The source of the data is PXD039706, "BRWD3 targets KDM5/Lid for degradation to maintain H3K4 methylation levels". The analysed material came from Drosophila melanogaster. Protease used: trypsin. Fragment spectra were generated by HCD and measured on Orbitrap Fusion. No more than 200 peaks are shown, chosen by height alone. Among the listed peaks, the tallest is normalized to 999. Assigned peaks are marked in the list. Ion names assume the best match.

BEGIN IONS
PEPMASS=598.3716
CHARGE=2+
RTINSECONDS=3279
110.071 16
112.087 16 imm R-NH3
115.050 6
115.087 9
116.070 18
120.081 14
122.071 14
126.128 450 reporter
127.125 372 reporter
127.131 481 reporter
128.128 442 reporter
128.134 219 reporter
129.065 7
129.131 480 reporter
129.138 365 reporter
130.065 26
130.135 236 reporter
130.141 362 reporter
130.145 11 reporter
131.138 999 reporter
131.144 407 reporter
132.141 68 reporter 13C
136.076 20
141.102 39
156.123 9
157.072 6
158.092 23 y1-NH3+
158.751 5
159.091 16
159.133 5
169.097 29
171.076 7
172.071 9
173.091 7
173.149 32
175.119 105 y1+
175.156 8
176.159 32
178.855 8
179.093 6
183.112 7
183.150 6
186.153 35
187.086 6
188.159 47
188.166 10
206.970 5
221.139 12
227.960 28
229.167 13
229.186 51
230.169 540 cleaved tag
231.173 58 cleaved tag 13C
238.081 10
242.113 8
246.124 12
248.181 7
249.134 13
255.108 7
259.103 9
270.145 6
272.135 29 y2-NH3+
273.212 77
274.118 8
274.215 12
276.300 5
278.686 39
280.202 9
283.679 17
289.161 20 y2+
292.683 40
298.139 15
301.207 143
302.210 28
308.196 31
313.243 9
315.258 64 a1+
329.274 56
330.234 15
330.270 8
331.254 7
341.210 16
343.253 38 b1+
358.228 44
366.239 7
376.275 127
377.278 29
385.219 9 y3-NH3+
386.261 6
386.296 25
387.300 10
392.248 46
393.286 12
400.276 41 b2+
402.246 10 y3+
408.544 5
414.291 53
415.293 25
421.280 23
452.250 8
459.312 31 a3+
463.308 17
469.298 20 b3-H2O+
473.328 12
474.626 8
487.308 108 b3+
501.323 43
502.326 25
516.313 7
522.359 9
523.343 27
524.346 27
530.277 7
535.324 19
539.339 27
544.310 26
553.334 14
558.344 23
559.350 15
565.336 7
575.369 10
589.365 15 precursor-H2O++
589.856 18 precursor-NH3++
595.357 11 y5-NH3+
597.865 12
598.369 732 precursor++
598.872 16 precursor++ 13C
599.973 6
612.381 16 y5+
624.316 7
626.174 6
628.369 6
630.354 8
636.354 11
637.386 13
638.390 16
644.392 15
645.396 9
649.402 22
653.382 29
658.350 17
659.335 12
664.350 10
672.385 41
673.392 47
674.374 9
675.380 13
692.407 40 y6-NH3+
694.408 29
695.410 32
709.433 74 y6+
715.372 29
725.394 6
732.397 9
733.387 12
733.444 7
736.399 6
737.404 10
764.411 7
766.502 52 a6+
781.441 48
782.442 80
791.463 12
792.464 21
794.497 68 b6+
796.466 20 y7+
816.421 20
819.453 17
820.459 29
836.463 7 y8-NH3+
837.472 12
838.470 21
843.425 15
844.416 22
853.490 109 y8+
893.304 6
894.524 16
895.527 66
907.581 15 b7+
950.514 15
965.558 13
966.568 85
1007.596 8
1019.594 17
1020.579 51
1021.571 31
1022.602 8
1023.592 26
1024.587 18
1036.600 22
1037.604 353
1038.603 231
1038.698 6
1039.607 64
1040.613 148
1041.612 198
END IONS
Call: (+229.16)-IGSPPIINR
Chance of being right: 99%
Formula: C51[13C]4H95N14[15N]O14; Monoisotopic mass: 1194.7287 Da; Error: -0.1 ppm; Backbone bonds with an ion: 7 of 8; Protein's organism: Drosophila melanogaster; Precursor neutral mass: 1194.729 Da